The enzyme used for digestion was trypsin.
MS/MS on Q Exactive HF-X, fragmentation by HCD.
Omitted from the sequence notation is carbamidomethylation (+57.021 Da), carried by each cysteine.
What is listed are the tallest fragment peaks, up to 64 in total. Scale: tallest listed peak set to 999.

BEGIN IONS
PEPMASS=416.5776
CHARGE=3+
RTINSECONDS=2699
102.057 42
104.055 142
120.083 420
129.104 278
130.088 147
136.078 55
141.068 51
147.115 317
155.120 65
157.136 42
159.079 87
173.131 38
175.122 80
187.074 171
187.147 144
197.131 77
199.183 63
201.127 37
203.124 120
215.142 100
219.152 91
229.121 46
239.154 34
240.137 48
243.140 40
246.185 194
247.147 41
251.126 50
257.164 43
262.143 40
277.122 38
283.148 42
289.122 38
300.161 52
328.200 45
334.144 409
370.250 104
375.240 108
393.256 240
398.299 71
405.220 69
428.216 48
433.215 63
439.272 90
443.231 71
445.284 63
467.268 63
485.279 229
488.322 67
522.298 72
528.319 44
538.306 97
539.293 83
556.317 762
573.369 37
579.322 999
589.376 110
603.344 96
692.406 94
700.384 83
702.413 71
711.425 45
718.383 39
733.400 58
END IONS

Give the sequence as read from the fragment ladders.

Neutral mass 1246.711 Da (precursor m/z 416.5776, 3+).

With water plus a proton (19.018) as the starting point, the y ladder from the C-terminus reads:
y1 147.115: +128.097 = K
y2 246.185: +99.070 = V
y3 393.256: +147.071 = F
y4 522.298: +129.042 = E
y5 579.322: +57.024 = G
y6 692.406: +113.084 = L/I
From the final y ion to the whole peptide (MH+): 555.31 = a stretch of undetermined residues

Starting from a proton (1.007), the b series reads from the N-terminus:
b2 257.164: +256.157 = a gap (could be K + Q, in either order)
b3 370.250: +113.086 = L/I
b4 485.279: +115.029 = D
b5 556.317: +71.038 = A

So far the sequence reads [256.157 Da]LDALGEFVK, with masses in place of the unread parts. L = Leu or Ile.

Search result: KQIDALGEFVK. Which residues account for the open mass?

Gap 256.157 -> KQ (256.154)
Total: 1246.692 Da calculated, 1246.711 Da from the precursor.

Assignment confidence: 99%
Fragment ions: 147.12 y1 +K, 246.19 y2 +V, 393.26 y3 +F, 197.13 y3^2+, 522.30 y4 +E, 579.32 y5 +G, 692.41 y6 +L, 257.16 b2 +KQ, 370.25 b3 +I, 485.28 b4 +D, 243.14 b4^2+, 556.32 b5 +A, 129.10 y1-H2O, 130.09 y1-NH3, 239.15 b2-H2O, 240.14 b2-NH3, 467.27 b4-H2O, 538.31 b5-H2O, 539.29 b5-NH3, 528.32 a5, 159.08 internal-DA-CO, 187.07 internal-DA, 201.13 internal-ID-CO, 219.15 internal-FV-CO, 229.12 internal-ID, 247.15 internal-FV, 277.12 internal-EF, 300.16 internal-IDA, 334.14 internal-GEF, 433.22 internal-GEFV, 102.06 immonium E, 120.08 immonium F